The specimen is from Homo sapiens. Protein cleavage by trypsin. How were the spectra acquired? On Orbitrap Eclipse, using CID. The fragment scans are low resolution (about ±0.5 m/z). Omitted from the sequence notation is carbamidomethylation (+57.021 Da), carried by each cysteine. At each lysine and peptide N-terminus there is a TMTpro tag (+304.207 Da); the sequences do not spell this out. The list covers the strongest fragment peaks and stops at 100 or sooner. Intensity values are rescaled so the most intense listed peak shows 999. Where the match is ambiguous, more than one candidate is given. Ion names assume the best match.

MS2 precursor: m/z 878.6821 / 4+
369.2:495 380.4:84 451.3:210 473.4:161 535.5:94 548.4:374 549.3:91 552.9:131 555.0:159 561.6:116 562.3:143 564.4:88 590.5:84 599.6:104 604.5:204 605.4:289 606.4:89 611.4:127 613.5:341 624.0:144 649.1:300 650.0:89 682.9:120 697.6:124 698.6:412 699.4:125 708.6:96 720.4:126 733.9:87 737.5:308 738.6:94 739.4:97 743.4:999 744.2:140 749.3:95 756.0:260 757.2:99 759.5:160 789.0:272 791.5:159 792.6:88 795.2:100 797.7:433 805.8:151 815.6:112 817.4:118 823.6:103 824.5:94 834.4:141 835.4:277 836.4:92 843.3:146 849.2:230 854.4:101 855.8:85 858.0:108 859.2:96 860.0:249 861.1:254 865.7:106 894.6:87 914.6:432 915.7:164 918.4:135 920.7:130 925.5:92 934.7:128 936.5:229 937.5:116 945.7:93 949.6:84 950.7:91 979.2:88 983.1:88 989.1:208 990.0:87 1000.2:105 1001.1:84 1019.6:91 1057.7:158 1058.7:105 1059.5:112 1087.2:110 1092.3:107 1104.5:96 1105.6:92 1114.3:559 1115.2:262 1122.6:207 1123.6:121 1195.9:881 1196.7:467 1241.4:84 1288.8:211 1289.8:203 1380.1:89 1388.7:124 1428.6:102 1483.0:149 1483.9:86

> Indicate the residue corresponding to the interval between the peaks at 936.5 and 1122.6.
Gap of 186.1 observed, consistent with residue mass 186.1 for tryptophan (W).

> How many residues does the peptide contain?
26 residues long.

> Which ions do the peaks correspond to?
451.3	y1
548.4	y2
549.3	y2+i
562.3	a3
605.4	y3
606.4	y3+i
613.5	b9(2+)
649.1	b10(2+)
698.6	b11(2+)
720.4	y4
756.0	b12(2+)
817.4	y5-18
835.4	y5
836.4	y5+i
914.6	b14(2+)
936.5	y6
937.5	y6+i
1057.7	b17(2+)
1104.5	y7-18
1114.3	b18(2+)
1122.6	y7
1123.6	y7+i
1195.9	b19(2+)
1288.8	b20(2+)

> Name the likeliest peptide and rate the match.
{"DGIHNVEGVAVDWMGDNLYWTDDGPK": "confident"}

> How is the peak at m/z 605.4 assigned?
The peak at m/z 605.4 belongs to y3, i.e. the last 3 residues (GPK), charge 1+.

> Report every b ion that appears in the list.
b9, b10, b11, b12, b14, b17, b18, b19 and b20.